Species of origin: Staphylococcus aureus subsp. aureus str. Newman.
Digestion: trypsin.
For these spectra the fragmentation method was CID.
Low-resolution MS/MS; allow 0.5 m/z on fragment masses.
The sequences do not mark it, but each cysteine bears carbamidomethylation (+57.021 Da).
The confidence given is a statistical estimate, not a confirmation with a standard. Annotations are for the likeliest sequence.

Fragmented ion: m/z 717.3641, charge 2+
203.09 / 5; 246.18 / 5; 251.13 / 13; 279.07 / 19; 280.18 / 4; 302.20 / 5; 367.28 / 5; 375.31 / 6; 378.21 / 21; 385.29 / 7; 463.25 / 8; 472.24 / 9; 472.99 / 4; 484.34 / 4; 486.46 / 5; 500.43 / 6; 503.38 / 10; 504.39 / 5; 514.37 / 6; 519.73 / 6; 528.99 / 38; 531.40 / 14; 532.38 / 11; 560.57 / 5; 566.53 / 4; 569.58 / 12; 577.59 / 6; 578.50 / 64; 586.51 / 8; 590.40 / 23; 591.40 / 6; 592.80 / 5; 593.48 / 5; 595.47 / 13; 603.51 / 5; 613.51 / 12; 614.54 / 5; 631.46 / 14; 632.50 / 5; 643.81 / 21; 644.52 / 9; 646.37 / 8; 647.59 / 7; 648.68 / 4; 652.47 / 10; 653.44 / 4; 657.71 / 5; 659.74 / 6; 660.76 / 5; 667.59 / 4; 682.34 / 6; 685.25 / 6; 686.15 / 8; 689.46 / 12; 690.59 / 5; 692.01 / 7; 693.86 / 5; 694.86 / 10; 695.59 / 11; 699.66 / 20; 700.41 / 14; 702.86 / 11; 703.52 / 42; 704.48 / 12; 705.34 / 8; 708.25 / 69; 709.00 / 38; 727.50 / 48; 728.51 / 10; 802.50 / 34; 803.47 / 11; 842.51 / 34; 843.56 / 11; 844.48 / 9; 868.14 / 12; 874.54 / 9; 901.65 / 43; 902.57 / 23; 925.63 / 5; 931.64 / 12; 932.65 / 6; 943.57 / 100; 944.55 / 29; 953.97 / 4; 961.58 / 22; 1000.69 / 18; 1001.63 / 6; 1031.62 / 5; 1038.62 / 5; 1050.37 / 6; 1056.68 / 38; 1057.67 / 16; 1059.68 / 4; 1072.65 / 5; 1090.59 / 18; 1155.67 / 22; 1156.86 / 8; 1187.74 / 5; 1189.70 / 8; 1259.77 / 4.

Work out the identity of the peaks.
375.31	y3
503.38	y4
590.40	y5
727.50	y6
842.51	y7
943.57	y8
472.24	y8 2+
1056.68	y9
528.99	y9 2+
1155.67	y10
578.50	y10 2+
643.81	y11 2+
279.07	b2
378.21	b3
844.48	b7
931.64	b8
1059.68	b9
1259.77	b11
1038.62	y9-H2O
569.58	y10-H2O 2+
689.46	b6-H2O
251.13	a2
1031.62	a9
708.25	precursor-H2O 2+
591.40	y5 13C
690.59	b6-H2O 13C
728.51	y6 13C
843.56	y7 13C
932.65	b8 13C
944.55	y8 13C
1057.67	y9 13C
1156.86	y10 13C

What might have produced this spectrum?
FMVITDHSQSLR, very high

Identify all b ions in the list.
b2, b3, b7, b8, b9 and b11.

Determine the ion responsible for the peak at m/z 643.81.
It is y11 2+ at m/z 643.81: the last 11 residues (MVITDHSQSLR), charge 2+.

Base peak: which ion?
Peak m/z 943.57 -> y8: the last 8 residues (TDHSQSLR), charge 1+.

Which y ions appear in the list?
y3, y4, y5, y6, y7, y8, y9, y10 and y11.